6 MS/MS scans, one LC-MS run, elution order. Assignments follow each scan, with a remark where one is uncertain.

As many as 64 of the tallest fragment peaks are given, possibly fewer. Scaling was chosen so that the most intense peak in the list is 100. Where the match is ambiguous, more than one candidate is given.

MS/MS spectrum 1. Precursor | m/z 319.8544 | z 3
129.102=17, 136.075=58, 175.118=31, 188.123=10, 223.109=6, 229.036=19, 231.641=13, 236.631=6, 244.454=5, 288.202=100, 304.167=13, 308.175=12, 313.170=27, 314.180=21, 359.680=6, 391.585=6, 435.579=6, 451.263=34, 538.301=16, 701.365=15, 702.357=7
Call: KKYSYIR [confident, 98%]
Molecular formula: C45H72N12O11 | Bond coverage: 5 of 6 | Neutral mass: 956.541 Da
Fragment annotation:
129.102=17 = b2^2+, 136.075=58 = imm Y, 175.118=31 = y1, 188.123=10 = unknown, 223.109=6 = unknown, 229.036=19 = unknown, 231.641=13 = unknown, 236.631=6 = unknown, 244.454=5 = unknown, 288.202=100 = y2, 304.167=13 = unknown, 308.175=12 = unknown, 313.170=27 = unknown, 314.180=21 = precursor-NH3^3+, 359.680=6 = unknown, 391.585=6 = unknown, 435.579=6 = unknown, 451.263=34 = y3, 538.301=16 = y4, 701.365=15 = y5, 702.357=7 = unknown

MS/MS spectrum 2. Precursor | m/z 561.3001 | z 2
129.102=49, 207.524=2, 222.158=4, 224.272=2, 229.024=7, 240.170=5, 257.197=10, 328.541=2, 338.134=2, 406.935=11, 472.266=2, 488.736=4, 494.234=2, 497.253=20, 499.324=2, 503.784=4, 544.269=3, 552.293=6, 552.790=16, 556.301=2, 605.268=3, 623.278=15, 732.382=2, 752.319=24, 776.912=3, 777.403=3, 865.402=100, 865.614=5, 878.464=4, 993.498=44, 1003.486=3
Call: KKLEERGFD [confident, 99%]
Molecular formula: C49H80N14O16 | Bond coverage: 6 of 8 | Neutral mass: 1120.586 Da
Fragment annotation:
129.102=49 = unknown, 207.524=2 = unknown, 222.158=4 = unknown, 224.272=2 = unknown, 229.024=7 = unknown, 240.170=5 = b2-NH3, 257.197=10 = b2, 328.541=2 = unknown, 338.134=2 = y3, 406.935=11 = unknown, 472.266=2 = unknown, 488.736=4 = y8-NH3^2+, 494.234=2 = y4, 497.253=20 = y8^2+, 499.324=2 = b4, 503.784=4 = unknown, 544.269=3 = unknown, 552.293=6 = precursor-H2O^2+, 552.790=16 = precursor-NH3^2+, 556.301=2 = unknown, 605.268=3 = y5-H2O, 623.278=15 = y5, 732.382=2 = unknown, 752.319=24 = y6, 776.912=3 = unknown, 777.403=3 = unknown, 865.402=100 = y7, 865.614=5 = unknown, 878.464=4 = unknown, 993.498=44 = y8, 1003.486=3 = unknown

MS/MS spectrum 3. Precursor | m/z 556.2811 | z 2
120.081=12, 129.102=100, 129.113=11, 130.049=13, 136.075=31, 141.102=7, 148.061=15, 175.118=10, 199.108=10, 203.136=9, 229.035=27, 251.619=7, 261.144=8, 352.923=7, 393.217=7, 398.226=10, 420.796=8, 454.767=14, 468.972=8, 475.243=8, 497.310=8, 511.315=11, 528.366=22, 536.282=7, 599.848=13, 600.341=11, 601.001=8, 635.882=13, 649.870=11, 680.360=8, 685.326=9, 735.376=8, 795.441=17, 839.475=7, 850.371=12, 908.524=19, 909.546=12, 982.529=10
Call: not identified
Neutral mass: 1110.548 Da

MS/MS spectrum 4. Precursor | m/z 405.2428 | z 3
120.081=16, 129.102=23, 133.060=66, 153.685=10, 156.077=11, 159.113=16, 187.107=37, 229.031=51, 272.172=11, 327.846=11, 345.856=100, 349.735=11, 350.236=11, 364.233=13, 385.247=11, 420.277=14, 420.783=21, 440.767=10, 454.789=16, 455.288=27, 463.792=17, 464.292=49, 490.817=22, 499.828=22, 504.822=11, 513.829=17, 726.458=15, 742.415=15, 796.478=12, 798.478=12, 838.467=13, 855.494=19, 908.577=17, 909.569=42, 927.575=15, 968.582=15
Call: KKLQDELLLN [fairly confident, 95%]
Molecular formula: C54H96N14O17 | Bond coverage: 5 of 9 | Neutral mass: 1212.707 Da
Fragment annotation:
120.081=16 = unknown, 129.102=23 = b2^2+, 133.060=66 = y1, 153.685=10 = unknown, 156.077=11 = unknown, 159.113=16 = unknown, 187.107=37 = unknown, 229.031=51 = unknown, 272.172=11 = unknown, 327.846=11 = unknown, 345.856=100 = unknown, 349.735=11 = unknown, 350.236=11 = unknown, 364.233=13 = unknown, 385.247=11 = unknown, 420.277=14 = unknown, 420.783=21 = unknown, 440.767=10 = unknown, 454.789=16 = unknown, 455.288=27 = y4-NH3, 463.792=17 = unknown, 464.292=49 = unknown, 490.817=22 = unknown, 499.828=22 = unknown, 504.822=11 = unknown, 513.829=17 = unknown, 726.458=15 = unknown, 742.415=15 = b6, 796.478=12 = unknown, 798.478=12 = unknown, 838.467=13 = b7-NH3, 855.494=19 = b7, 908.577=17 = unknown, 909.569=42 = unknown, 927.575=15 = unknown, 968.582=15 = b8

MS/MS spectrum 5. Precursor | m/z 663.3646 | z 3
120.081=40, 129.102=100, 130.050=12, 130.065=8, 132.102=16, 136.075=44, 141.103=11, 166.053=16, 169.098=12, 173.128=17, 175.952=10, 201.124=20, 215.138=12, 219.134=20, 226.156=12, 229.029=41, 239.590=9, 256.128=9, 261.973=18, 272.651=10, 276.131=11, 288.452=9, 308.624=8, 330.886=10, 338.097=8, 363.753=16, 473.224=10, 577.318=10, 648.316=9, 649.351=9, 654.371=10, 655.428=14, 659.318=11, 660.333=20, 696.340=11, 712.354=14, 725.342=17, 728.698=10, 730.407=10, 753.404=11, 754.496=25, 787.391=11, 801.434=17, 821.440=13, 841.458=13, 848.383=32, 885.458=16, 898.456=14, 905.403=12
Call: KKLVWVPSDKSGFEPASL [fairly confident, 90%]
Molecular formula: C93H146N22O26 | Bond coverage: 6 of 17 | Neutral mass: 1987.072 Da
Fragment annotation:
120.081=40 = imm F, 129.102=100 = b2^2+, 130.050=12 = unknown, 130.065=8 = unknown, 132.102=16 = y1, 136.075=44 = unknown, 141.103=11 = unknown, 166.053=16 = unknown, 169.098=12 = unknown, 173.128=17 = unknown, 175.952=10 = unknown, 201.124=20 = y2-H2O, 215.138=12 = unknown, 219.134=20 = y2, 226.156=12 = unknown, 229.029=41 = unknown, 239.590=9 = unknown, 256.128=9 = int PAS, 261.973=18 = unknown, 272.651=10 = unknown, 276.131=11 = unknown, 288.452=9 = unknown, 308.624=8 = unknown, 330.886=10 = unknown, 338.097=8 = unknown, 363.753=16 = unknown, 473.224=10 = unknown, 577.318=10 = unknown, 648.316=9 = unknown, 649.351=9 = unknown, 654.371=10 = b12-H2O^2+, 655.428=14 = b5, 659.318=11 = unknown, 660.333=20 = unknown, 696.340=11 = unknown, 712.354=14 = unknown, 725.342=17 = unknown, 728.698=10 = unknown, 730.407=10 = unknown, 753.404=11 = unknown, 754.496=25 = b6, 787.391=11 = unknown, 801.434=17 = b14^2+, 821.440=13 = unknown, 841.458=13 = unknown, 848.383=32 = unknown, 885.458=16 = unknown, 898.456=14 = unknown, 905.403=12 = unknown

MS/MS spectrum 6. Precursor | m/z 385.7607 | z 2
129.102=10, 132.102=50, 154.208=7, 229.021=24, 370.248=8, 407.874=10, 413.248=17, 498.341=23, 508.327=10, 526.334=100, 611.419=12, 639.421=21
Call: KGGLGLIL [tentative, 40%]; else KGVQLLL [doubtful, 10%]; else KGNLLII [doubtful, 10%]; else KGINILI [doubtful, 10%]
More than one sequence is compatible with the scan.
Neutral mass: 769.507 Da
Fragment annotation, taking the likeliest candidate:
129.102=10 = unknown, 132.102=50 = y1, 154.208=7 = unknown, 229.021=24 = unknown, 370.248=8 = unknown, 407.874=10 = unknown, 413.248=17 = b5, 498.341=23 = a6, 508.327=10 = b6-H2O, 526.334=100 = b6, 611.419=12 = unknown, 639.421=21 = b7

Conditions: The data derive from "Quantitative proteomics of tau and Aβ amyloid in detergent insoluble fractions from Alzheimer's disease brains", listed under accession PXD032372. Biological source: Homo sapiens. Proteins were subjected to digestion with Lys-N. Tandem mass spectra were obtained on Orbitrap Eclipse by means of HCD fragmentation.